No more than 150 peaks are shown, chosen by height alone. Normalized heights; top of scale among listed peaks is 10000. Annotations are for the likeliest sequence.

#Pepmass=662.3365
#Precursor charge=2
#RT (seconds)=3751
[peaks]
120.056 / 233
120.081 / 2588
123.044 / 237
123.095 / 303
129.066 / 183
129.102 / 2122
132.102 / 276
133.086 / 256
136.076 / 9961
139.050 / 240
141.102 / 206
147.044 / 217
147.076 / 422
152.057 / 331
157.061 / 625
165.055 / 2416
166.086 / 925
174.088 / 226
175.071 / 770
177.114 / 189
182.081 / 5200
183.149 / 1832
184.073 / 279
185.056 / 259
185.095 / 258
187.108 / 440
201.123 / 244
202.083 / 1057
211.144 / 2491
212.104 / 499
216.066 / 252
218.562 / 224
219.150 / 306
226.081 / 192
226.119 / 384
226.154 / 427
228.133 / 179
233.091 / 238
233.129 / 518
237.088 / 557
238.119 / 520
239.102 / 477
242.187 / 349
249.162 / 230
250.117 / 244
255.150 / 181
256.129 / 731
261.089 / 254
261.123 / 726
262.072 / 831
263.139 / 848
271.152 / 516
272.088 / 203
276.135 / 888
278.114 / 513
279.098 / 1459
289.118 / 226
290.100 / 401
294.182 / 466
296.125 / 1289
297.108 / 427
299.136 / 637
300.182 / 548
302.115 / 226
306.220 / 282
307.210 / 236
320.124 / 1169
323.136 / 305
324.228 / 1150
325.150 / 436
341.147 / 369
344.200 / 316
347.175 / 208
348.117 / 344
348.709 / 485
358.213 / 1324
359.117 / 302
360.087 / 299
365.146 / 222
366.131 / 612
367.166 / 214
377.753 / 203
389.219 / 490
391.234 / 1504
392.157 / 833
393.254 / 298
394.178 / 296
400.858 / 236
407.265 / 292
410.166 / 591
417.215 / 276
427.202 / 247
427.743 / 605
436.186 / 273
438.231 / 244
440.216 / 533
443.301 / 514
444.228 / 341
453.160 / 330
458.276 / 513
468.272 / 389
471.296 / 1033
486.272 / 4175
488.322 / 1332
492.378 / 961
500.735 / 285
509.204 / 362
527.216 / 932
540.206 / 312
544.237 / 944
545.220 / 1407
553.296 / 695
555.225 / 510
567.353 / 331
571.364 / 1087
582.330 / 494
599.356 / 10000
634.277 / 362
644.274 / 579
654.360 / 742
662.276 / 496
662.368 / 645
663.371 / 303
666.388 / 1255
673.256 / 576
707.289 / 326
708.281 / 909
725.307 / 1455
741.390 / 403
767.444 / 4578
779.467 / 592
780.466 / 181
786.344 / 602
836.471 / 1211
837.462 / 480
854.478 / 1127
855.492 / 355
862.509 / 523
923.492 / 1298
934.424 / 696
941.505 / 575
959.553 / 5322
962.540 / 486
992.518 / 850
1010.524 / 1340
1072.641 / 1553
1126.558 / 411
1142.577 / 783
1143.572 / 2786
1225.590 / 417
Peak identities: 182.08: y1, 296.13: y2, 725.31: y7, 211.14: b2, 324.23: b3, 471.30: b4, 599.36: b5, 767.44: b7, 854.48: b8, 941.51: b9, 1142.58: b11, 278.11: y2-H2O, 279.10: y2-NH3, 365.15: y3-H2O, 366.13: y3-NH3, 453.16: y4-NH3, 707.29: y7-H2O, 708.28: y7-NH3, 306.22: b3-H2O, 582.33: b5-NH3, 836.47: b8-H2O, 837.46: b8-NH3, 923.49: b9-H2O, 1010.52: b10-H2O, 183.15: a2, 443.30: a4, 571.36: a5, 147.08: SS-CO internal, 157.06: SS-H2O internal, 174.09: SN-CO internal, 175.07: SS internal, 184.07: SN-H2O internal, 202.08: SN internal, 226.12: QP internal, 238.12: PAS-H2O internal, 256.13: PAS internal, 276.14: FQ internal, 358.21: PIF internal, 389.22: IFQ internal, 486.27: PIFQ internal, 544.24: PASSSN internal, 654.36: PIFQPA internal, 120.08: imm F, 136.08: imm Y
Plausible peptides:
1. LPIFQPASSSNY 98%
Mods: none
Formula: C61H90N14O19
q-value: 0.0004
Residues the ladder does not order: L1-P2, P6-A7

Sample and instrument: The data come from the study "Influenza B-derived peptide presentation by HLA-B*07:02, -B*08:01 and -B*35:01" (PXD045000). The sample derives from Homo sapiens. Digestion: none; peptides measured without protease treatment. MS/MS acquired on Q Exactive.